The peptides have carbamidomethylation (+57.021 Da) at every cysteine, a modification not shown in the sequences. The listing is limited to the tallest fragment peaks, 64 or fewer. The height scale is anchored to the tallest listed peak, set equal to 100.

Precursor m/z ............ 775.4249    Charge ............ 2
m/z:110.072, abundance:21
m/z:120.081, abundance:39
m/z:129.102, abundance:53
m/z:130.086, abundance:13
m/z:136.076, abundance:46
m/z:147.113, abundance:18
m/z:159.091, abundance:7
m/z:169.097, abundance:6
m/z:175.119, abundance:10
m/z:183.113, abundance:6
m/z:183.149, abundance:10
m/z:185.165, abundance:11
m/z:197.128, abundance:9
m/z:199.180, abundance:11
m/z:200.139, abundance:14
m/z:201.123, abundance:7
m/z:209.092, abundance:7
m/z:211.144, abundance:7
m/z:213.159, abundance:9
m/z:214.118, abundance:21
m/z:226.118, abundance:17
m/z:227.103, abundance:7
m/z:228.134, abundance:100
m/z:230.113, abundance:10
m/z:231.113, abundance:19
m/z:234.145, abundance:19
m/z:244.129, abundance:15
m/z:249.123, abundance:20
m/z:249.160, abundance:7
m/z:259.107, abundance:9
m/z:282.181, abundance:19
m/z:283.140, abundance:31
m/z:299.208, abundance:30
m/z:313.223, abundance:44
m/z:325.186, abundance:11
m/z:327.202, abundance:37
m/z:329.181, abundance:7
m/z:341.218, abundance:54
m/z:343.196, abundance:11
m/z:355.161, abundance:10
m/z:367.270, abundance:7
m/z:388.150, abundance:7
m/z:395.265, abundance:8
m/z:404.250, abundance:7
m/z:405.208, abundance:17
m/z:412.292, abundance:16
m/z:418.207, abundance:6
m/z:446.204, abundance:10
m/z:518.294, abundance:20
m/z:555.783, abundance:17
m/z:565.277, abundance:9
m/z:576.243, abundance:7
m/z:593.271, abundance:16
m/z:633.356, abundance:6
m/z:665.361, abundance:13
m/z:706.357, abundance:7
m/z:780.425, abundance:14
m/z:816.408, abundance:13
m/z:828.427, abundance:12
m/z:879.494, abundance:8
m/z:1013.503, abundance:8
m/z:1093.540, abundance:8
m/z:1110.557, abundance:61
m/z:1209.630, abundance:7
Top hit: GGLIVPGQYFIGNSK [0.99]
Modified residues: none | Calculated mass: 1548.8300 Da | Error: +3.4 ppm | Matched intensity: 59% | Backbone bonds with an ion: 10 of 14 | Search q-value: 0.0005 | Neutral mass: 1548.835 Da
Fragment assignments:
m/z:110.072, abundance:21, label:none
m/z:120.081, abundance:39, label:imm F
m/z:129.102, abundance:53, label:y1-H2O
m/z:130.086, abundance:13, label:y1-NH3
m/z:136.076, abundance:46, label:imm Y
m/z:147.113, abundance:18, label:y1
m/z:159.091, abundance:7, label:none
m/z:169.097, abundance:6, label:none
m/z:175.119, abundance:10, label:none
m/z:183.113, abundance:6, label:none
m/z:183.149, abundance:10, label:none
m/z:185.165, abundance:11, label:int. IV-CO
m/z:197.128, abundance:9, label:int. VP
m/z:199.180, abundance:11, label:none
m/z:200.139, abundance:14, label:a3
m/z:201.123, abundance:7, label:none
m/z:209.092, abundance:7, label:none
m/z:211.144, abundance:7, label:none
m/z:213.159, abundance:9, label:int. IV
m/z:214.118, abundance:21, label:none
m/z:226.118, abundance:17, label:none
m/z:227.103, abundance:7, label:none
m/z:228.134, abundance:100, label:b3
m/z:230.113, abundance:10, label:none
m/z:231.113, abundance:19, label:none
m/z:234.145, abundance:19, label:y2
m/z:244.129, abundance:15, label:none
m/z:249.123, abundance:20, label:none
m/z:249.160, abundance:7, label:none
m/z:259.107, abundance:9, label:none
m/z:282.181, abundance:19, label:none
m/z:283.140, abundance:31, label:int. PGQ
m/z:299.208, abundance:30, label:none
m/z:313.223, abundance:44, label:a4
m/z:325.186, abundance:11, label:none
m/z:327.202, abundance:37, label:none
m/z:329.181, abundance:7, label:none
m/z:341.218, abundance:54, label:b4
m/z:343.196, abundance:11, label:none
m/z:355.161, abundance:10, label:none
m/z:367.270, abundance:7, label:none
m/z:388.150, abundance:7, label:none
m/z:395.265, abundance:8, label:none
m/z:404.250, abundance:7, label:none
m/z:405.208, abundance:17, label:y4
m/z:412.292, abundance:16, label:none
m/z:418.207, abundance:6, label:none
m/z:446.204, abundance:10, label:int. PGQY
m/z:518.294, abundance:20, label:y5
m/z:555.783, abundance:17, label:y10(2+)
m/z:565.277, abundance:9, label:none
m/z:576.243, abundance:7, label:none
m/z:593.271, abundance:16, label:int. PGQYF
m/z:633.356, abundance:6, label:none
m/z:665.361, abundance:13, label:y6
m/z:706.357, abundance:7, label:int. PGQYFI
m/z:780.425, abundance:14, label:none
m/z:816.408, abundance:13, label:none
m/z:828.427, abundance:12, label:y7
m/z:879.494, abundance:8, label:none
m/z:1013.503, abundance:8, label:y9
m/z:1093.540, abundance:8, label:y10-NH3
m/z:1110.557, abundance:61, label:y10
m/z:1209.630, abundance:7, label:y11

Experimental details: The proteins had been digested by trypsin. Instrument: Q Exactive, HCD.